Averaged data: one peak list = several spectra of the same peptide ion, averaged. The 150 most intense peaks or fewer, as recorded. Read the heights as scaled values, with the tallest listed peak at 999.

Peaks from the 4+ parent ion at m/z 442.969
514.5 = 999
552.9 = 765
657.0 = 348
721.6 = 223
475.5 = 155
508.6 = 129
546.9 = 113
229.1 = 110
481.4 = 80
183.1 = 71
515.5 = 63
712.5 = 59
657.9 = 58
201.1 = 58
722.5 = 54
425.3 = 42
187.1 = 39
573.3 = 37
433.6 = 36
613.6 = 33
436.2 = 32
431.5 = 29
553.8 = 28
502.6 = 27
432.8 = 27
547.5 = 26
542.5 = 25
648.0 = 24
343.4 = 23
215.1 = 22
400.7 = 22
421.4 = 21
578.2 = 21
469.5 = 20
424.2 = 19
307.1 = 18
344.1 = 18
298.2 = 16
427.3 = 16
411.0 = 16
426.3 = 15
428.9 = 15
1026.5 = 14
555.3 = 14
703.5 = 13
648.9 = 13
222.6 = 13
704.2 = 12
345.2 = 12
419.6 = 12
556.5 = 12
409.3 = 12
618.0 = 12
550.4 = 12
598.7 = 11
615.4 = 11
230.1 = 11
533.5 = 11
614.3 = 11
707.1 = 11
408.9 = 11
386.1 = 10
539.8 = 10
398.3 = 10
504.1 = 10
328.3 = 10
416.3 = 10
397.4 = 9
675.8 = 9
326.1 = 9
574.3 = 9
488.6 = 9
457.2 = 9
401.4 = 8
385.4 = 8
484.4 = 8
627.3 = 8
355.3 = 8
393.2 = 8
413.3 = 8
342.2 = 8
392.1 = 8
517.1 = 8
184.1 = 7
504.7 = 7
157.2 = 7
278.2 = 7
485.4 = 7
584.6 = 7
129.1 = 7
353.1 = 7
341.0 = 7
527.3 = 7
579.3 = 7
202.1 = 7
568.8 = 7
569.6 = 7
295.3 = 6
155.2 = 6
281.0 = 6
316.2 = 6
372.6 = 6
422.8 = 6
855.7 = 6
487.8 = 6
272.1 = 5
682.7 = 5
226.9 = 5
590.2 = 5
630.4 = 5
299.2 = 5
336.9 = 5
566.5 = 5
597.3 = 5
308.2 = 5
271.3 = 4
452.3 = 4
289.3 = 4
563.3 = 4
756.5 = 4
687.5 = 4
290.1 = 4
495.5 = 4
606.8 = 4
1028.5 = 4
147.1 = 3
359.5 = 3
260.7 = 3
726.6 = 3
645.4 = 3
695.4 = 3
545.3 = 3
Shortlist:
1) LDVESAKPENLEHC(+57.02)K: almost certain, 99%
Molecular formula: C74H121N21O27S | Monoisotopic mass: 1767.8461 Da | Share of listed intensity explained: 47% | From protein: Meiotically up-regulated gene 64 protein (mug64, Q10253) | Residues: 215-229 | Residues whose order the peaks leave open: A6-E9, E12-K15
Fragment assignments:
y4 573.3
y6++ 400.7
y10++ 613.6
y11++ 657.0
y12++ 721.6
y12+++ 481.4
y14+++ 552.9
b2 229.1
b10++ 542.5
y11-H2O++ 648.0
y12-H2O++ 712.5
y12-H2O+++ 475.5
y14-H2O+++ 546.9
a2 201.1
y13-H2O+++ or y13-NH3+++ 508.6
y4 isotope 574.3

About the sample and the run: The specimen is from Schizosaccharomyces pombe. The data were collected using CID fragmentation. Fragment tolerance: 0.5 m/z.